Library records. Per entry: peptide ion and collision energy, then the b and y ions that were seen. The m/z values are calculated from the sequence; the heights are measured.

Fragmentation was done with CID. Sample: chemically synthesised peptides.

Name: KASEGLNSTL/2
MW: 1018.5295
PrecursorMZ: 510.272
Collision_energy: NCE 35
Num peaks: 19
200.139 4 b2
233.150 39 y2
287.171 6 b3
320.182 12 y3
350.685 4 b7^2
394.201 6 b8^2
416.214 29 b4
434.225 43 y4
444.725 65 b9^2
473.235 6 b5
547.309 4 y5
586.320 100 b6
604.330 12 y6
700.362 47 b7
733.373 10 y7
787.394 63 b8
820.405 12 y8
888.442 82 b9
891.442 10 y9

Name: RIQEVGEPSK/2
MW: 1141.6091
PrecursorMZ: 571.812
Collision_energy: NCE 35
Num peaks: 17
234.145 5 y2
313.685 7 b5^2
331.198 39 y3
398.251 3 b3
455.243 1 b8^2
498.759 4 b9^2
517.262 7 y5
527.294 14 b4
616.330 9 y6
626.362 11 b5
683.383 7 b6
745.373 3 y7
812.426 100 b7
873.431 1 y8
909.479 2 b8
986.515 2 y9
996.511 11 b9

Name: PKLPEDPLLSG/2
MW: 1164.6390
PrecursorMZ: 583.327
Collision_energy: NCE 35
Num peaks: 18
226.155 13 b2
276.155 7 y3
339.239 18 b3
340.684 3 b6^2
389.239 2 y4
436.292 3 b4
445.753 20 b8^2
486.292 48 y5
502.295 100 b9^2
545.811 62 b10^2
565.334 15 b5
601.319 3 y6
680.361 55 b6
777.414 3 b7
827.415 20 y8
890.498 23 b8
940.499 18 y9
1003.582 31 b9

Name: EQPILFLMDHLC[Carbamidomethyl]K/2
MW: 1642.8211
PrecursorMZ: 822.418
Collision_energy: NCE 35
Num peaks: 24
258.108 2 b2
307.143 4 y2
420.228 2 y3
468.245 2 b4
557.286 8 y4
581.329 4 b5
588.799 2 y9^2
672.313 7 y5
693.867 100 y11^2
728.398 4 b6
749.365 3 b12^2
757.897 2 y12^2
803.354 12 y6
841.482 3 b7
916.438 18 y7
972.522 2 b8
1063.506 23 y8
1087.549 4 b9
1176.590 16 y9
1224.608 2 b10
1289.674 1 y10
1337.692 3 b11
1386.727 17 y11
1497.723 3 b12

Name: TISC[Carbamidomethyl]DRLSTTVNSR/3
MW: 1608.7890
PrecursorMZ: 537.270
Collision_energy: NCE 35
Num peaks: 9
215.139 6 b2
376.194 2 y3
467.227 1 b8^2
475.262 2 y4
517.291 2 y9^2
576.310 2 y5
654.820 3 y11^2
677.358 2 y6
698.336 100 y12^2

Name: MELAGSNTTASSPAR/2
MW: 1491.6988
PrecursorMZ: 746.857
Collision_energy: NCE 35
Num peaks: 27
261.090 21 b2
343.209 29 y3
374.174 31 b3
430.241 39 y4
445.212 16 b4
502.233 5 b5
517.273 45 y5
524.755 2 y11^2
560.273 6 y12^2
588.310 33 y6
589.265 15 b6
616.815 73 y13^2
681.336 5 y14^2
689.358 33 y7
703.308 7 b7
790.405 26 y8
804.356 9 b8
904.448 31 y9
905.403 18 b9
976.440 12 b10
991.480 29 y10
1048.502 100 y11
1063.472 14 b11
1119.539 55 y12
1150.505 11 b12
1232.623 13 y13
1318.594 3 b14

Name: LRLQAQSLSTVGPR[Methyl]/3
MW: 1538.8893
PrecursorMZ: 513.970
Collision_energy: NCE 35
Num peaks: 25
189.135 2 y1
272.166 1 y5^2
286.187 12 y2
315.682 4 y6^2
343.209 86 y3
355.719 6 b6^2
372.224 1 y7^2
383.277 1 b3
399.235 4 b7^2
415.740 3 y8^2
442.277 32 y4
455.777 46 b8^2
479.769 1 y9^2
499.293 16 b9^2
543.325 14 y5
549.817 12 b10^2
582.372 8 b5
599.351 100 b11^2
627.862 20 b12^2
630.357 37 y6
710.431 3 b6
743.441 2 y7
797.463 2 b7
830.473 3 y8
910.547 4 b8

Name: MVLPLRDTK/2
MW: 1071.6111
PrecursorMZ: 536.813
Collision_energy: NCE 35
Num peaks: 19
231.116 36 b2
248.160 52 y2
260.148 8 y4^2
344.200 11 b3
363.187 1 y3
365.216 8 y6^2
413.236 5 b7^2
421.758 52 y7^2
441.253 3 b4
463.760 7 b8^2
471.293 9 y8^2
519.289 33 y4
632.373 2 y5
710.438 2 b6
729.425 85 y6
825.465 100 b7
842.509 25 y7
926.513 12 b8
941.578 3 y8

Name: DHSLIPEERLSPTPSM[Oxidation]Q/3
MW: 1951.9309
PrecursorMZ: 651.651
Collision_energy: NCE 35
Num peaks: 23
253.093 2 b2
294.112 4 y2
332.177 1 b6^2
381.144 2 y3
453.209 2 b4
461.219 2 b8^2
478.197 68 y4
539.270 6 b9^2
566.293 8 b5
579.244 2 y5
595.812 20 b10^2
639.328 31 b11^2
676.297 22 y6
687.854 2 b12^2
694.330 4 y12^2
738.378 100 b13^2
763.329 7 y7
786.904 3 b14^2
792.389 3 b7
830.420 9 b15^2
850.930 2 y15^2
876.413 2 y8
903.938 73 b16^2

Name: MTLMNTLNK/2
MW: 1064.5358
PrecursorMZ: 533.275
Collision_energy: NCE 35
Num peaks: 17
233.095 28 b2
261.156 9 y2
295.169 1 y5^2
346.180 9 b3
374.240 6 y3
417.231 18 y7^2
467.755 7 y8^2
475.287 10 y4
477.220 12 b4
589.330 37 y5
591.263 5 b5
692.311 3 b6
720.371 54 y6
805.395 5 b7
833.455 100 y7
919.438 5 b8
934.503 27 y8

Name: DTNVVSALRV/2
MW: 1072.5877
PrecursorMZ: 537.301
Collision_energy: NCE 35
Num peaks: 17
217.082 2 b2
274.187 9 y2
331.125 6 b3
387.271 6 y3
429.264 5 y8^2
430.193 38 b4
458.309 7 y4
478.762 100 b9^2
529.262 8 b5
545.341 28 y5
616.294 4 b6
644.409 59 y6
687.331 3 b7
743.477 4 y7
800.415 8 b8
857.520 7 y8
956.516 5 b9

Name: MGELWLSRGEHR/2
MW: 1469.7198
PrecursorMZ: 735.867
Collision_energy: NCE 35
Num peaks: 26
312.178 65 y2
318.112 9 b3
371.191 3 y6^2
427.733 1 y7^2
431.196 7 b4
441.220 4 y3
487.250 2 b8^2
498.242 20 y4
515.761 2 b9^2
520.773 3 y8^2
577.315 53 y9^2
580.282 3 b10^2
617.275 9 b5
641.836 2 y10^2
648.811 16 b11^2
654.343 6 y5
670.347 7 y11^2
730.359 5 b6
817.391 1 b7
854.459 5 y7
973.492 15 b8
1030.514 3 b9
1040.538 2 y8
1159.556 100 b10
1282.665 2 y10
1296.615 51 b11

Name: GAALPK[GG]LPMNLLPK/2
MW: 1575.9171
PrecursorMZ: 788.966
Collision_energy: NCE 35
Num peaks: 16
244.166 3 y2
313.187 2 b4
357.250 1 y3
584.377 1 y5
632.876 100 y10^2
652.378 2 b6
689.418 21 y11^2
724.937 1 y12^2
760.455 10 y13^2
765.462 7 b7
812.470 13 y7
925.554 5 y8
1167.692 1 y9
1220.682 1 b11
1264.745 21 y10
1333.766 7 b12

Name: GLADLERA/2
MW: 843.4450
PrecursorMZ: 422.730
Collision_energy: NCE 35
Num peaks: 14
171.113 36 b2
242.150 21 b3
246.156 11 y2
337.677 18 y6^2
357.177 17 b4
375.199 35 y3
378.206 52 b7^2
394.219 5 y7^2
470.261 27 b5
488.283 23 y4
599.304 6 b6
603.310 43 y5
674.347 100 y6
755.405 6 b7